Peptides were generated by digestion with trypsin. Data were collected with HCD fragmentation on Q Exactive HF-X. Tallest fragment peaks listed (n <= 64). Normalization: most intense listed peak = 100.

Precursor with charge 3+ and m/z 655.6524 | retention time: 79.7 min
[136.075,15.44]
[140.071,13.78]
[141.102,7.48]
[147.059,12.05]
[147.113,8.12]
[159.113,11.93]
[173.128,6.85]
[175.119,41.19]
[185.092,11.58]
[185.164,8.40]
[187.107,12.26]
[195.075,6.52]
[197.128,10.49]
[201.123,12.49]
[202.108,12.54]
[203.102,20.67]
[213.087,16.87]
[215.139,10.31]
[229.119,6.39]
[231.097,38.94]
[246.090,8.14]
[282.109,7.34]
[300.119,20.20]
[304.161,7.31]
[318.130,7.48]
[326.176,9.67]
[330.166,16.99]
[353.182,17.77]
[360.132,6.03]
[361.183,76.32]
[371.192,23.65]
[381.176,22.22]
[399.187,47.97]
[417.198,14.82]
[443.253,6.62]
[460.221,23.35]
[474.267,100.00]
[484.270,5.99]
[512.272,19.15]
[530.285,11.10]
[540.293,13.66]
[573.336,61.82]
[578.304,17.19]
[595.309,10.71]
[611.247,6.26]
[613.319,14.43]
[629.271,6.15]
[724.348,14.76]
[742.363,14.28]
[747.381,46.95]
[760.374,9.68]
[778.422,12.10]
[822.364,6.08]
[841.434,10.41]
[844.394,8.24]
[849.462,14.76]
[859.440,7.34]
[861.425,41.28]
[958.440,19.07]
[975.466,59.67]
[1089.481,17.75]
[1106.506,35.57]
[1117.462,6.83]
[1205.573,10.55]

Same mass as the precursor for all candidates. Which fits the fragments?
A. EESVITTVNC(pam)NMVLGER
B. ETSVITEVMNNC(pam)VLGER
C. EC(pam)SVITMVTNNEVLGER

Option B, ETSVITEVMNNC(pam)VLGER. In terms of matched b and y ions, the counts are 9 for A, 16 for B and 5 for C.

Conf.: 0.90
Peak annotations: 474.267 = y4+ | 361.183 = y3+ | 573.336 = y5+ | 975.466 = y8+ | 399.187 = b4-H2O+ | 747.381 = y6+ | 861.425 = y7+ | 175.119 = y1+ | 231.097 = b2+ | 1106.506 = y9+ | 203.102 = a2+ | 300.119 = b3-H2O+ | 512.272 = b5-H2O+ | 958.440 = y8-NH3+ | 1089.481 = y9-NH3+ | 330.166 = TEV internal | 213.087 = b2-H2O+ | 417.198 = b4+ | 613.319 = b6-H2O+ | 742.363 = b7-H2O+ | 201.123 = EV-CO internal | 187.107 = SV internal | 159.113 = SV-CO internal | 530.285 = b5+ | 1205.573 = y10+ | 197.128 = IT-H2O internal | 841.434 = b8-H2O+ | 215.139 = IT internal | 760.374 = b7+ | 844.394 = y7-NH3+ | 246.090 = MN internal | 318.130 = b3+ | 859.440 = b8+ | 304.161 = y2+ | 443.253 = VITE internal | 229.119 = EV internal | 360.132 = MNN internal